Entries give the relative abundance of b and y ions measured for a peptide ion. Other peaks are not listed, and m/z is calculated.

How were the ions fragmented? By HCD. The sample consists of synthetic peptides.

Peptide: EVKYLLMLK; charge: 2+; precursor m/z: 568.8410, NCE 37
147.1128 1.00 = y1,
229.1183 0.07 = b2,
260.1969 0.72 = y2,
357.2133 0.04 = b3,
391.2374 0.63 = y3,
454.7855 0.16 = y7++,
504.3197 0.45 = y8++,
504.3214 0.45 = y4,
520.2766 0.10 = b4,
617.4055 0.46 = y5,
633.3607 0.07 = b5,
780.4688 0.72 = y6,
877.4852 0.05 = b7,
908.5638 0.31 = y7,
990.5693 0.01 = b8,
1007.6322 0.01 = y8

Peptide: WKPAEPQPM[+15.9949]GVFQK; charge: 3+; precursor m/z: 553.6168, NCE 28
147.1128 0.26 = y1,
275.1714 0.05 = y2,
315.1815 0.17 = b2,
355.1870 0.23 = b6++,
411.7126 0.91 = y7++,
419.2163 0.22 = b7++,
422.2398 0.11 = y3,
524.2682 0.26 = y9++,
578.3297 0.13 = y5,
612.3140 0.24 = b5,
672.8345 0.26 = y12++,
709.3668 0.09 = b6,
725.3651 0.07 = y6,
756.8688 0.04 = b13++,
822.4178 1.00 = y7,
837.4254 0.21 = b7,
1047.5292 0.11 = y9

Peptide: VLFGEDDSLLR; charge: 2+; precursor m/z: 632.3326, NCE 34
175.1190 0.10 = y1,
213.1598 0.34 = b2,
288.2030 0.04 = y2,
360.2282 0.01 = b3,
401.2871 0.03 = y3,
417.2496 0.01 = b4,
424.2114 0.01 = y7++,
488.3191 0.23 = y4,
526.2563 0.06 = y9++,
582.7984 0.01 = y10++,
603.3461 0.17 = y5,
718.3730 0.23 = y6,
847.4156 0.18 = y7,
904.4371 0.82 = y8,
1051.5055 1.00 = y9,
1164.5895 0.07 = y10

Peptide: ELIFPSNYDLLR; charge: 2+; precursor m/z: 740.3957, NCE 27
175.1190 0.01 = y1,
243.1339 0.38 = b2,
288.2030 0.01 = y2,
356.2180 0.27 = b3,
401.2871 0.03 = y3,
489.2562 0.30 = y8++,
503.2864 0.04 = b4,
516.3140 0.01 = y4,
562.7904 0.25 = y9++,
600.3392 0.01 = b5,
619.3324 0.01 = y10++,
675.8745 0.01 = y11++,
679.3774 0.02 = y5,
793.4203 0.02 = y6,
880.4523 0.07 = y7,
977.5051 1.00 = y8,
1124.5735 0.36 = y9,
1237.6576 0.08 = y10

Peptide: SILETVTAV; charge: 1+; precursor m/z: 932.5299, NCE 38
189.1234 0.04 = y2,
201.1234 1.00 = b2,
290.1711 0.03 = y3,
314.2074 0.31 = b3,
443.2500 0.11 = b4,
544.2977 0.04 = b5

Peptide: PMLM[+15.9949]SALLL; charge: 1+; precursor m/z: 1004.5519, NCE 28
229.1005 0.09 = b2,
245.1860 0.01 = y2,
342.1846 0.21 = b3,
489.2200 0.54 = b4,
576.2520 0.17 = b5,
647.2891 0.64 = b6,
760.3732 1.00 = b7,
776.4586 0.02 = y7,
873.4573 0.51 = b8

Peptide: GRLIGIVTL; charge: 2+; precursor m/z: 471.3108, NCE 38
132.1019 0.35 = y1,
214.1299 0.07 = b2,
233.1496 0.60 = y2,
327.2139 0.04 = b3,
405.7634 0.02 = b8++,
440.2980 0.06 = b4,
497.3195 0.55 = b5,
610.4035 1.00 = b6,
709.4719 0.40 = b7,
810.5196 0.06 = b8

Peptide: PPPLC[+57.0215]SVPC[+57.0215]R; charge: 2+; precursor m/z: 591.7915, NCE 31
175.1190 0.05 = y1,
195.1128 0.05 = b2,
335.1496 0.01 = y2,
389.6704 0.01 = y6++,
405.2496 0.01 = b4,
432.2024 0.06 = y3,
446.2124 0.01 = y7++,
494.7388 0.18 = y8++,
531.2708 0.02 = y4,
543.2651 1.00 = y9++,
618.3028 0.06 = y5,
751.3807 0.01 = b7,
778.3334 0.13 = y6,
891.4175 0.06 = y7,
988.4703 0.32 = y8,
1085.5231 0.06 = y9